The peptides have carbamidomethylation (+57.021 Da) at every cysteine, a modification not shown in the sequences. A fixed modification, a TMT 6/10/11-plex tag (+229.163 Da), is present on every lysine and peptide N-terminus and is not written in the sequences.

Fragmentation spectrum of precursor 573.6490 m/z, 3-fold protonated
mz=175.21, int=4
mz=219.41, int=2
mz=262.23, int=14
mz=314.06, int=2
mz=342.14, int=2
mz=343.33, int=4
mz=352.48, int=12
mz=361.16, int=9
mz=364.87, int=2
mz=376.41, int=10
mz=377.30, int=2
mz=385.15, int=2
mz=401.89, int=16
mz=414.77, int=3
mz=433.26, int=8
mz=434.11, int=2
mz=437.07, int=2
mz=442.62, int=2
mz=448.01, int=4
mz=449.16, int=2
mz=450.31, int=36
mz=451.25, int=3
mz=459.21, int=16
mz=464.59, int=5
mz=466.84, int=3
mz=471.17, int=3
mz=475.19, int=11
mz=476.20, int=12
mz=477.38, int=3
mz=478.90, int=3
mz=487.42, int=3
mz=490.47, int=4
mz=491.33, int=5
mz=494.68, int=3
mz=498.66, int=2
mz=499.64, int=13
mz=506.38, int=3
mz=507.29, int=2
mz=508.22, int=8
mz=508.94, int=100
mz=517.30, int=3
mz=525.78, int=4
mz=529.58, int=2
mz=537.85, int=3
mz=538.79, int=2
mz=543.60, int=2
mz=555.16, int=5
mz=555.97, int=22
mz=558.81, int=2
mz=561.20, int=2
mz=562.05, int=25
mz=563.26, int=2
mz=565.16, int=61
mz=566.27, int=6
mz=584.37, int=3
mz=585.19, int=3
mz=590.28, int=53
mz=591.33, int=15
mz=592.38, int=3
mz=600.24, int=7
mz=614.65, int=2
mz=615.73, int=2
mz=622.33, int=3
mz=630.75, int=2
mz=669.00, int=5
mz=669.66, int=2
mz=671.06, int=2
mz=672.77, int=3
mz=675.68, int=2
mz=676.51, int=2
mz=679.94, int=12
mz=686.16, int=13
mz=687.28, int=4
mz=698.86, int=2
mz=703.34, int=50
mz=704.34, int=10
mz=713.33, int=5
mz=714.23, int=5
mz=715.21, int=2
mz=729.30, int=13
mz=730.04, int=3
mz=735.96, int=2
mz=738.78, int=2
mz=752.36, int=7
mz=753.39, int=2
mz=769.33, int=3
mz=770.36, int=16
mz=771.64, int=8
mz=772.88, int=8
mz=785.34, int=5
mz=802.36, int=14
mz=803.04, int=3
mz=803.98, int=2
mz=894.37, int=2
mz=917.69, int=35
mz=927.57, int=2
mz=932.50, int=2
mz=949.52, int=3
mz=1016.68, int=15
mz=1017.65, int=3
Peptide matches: {"YLYTFVLNDVSR": 0.99}
Mods: only the fixed ones
Elemental formula: C78[13C]4H124N17[15N]O22
Error: +0.6 ppm
Bond coverage: 10 of 11
Protein: Large subunit ribosomal protein L38e (PAPYR_7711, A0ABQ8UC90)
Residues: 41-52
Species: Paratrimastix pyriformis
Peak labels: 175.21 y_1, 262.23 y_2, 361.16 y_3, 476.20 y_4, 590.28 y_5, 703.34 y_6, 352.48 y_6^2+, 802.36 y_7, 401.89 y_7^2+, 949.52 y_8, 475.19 y_8^2+, 525.78 y_9^2+, 506.38 b_2, 770.36 b_4, 1016.68 b_6, 508.94 b_6^2+, 565.16 b_7^2+, 622.33 b_8^2+, 679.94 b_9^2+, 729.30 b_10^2+, 772.88 b_11^2+, 752.36 b_4-H2O, 459.21 y_4-NH3 or b_5^2+, 477.38 y_4 iso1, 591.33 y_5 iso1, 704.34 y_6 iso1, 753.39 b_4-H2O iso1, 1017.65 b_6 iso1

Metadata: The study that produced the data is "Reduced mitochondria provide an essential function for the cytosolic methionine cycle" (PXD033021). The sample material stems from Paratrimastix pyriformis. The sample: material: cells; tmt channels: differential centrifugation subcellular fractions (LOPIT). Protein cleavage by trypsin. MS/MS on Orbitrap Fusion, fragmentation by CID. Fragment masses are of low resolution, good to about 0.5 m/z.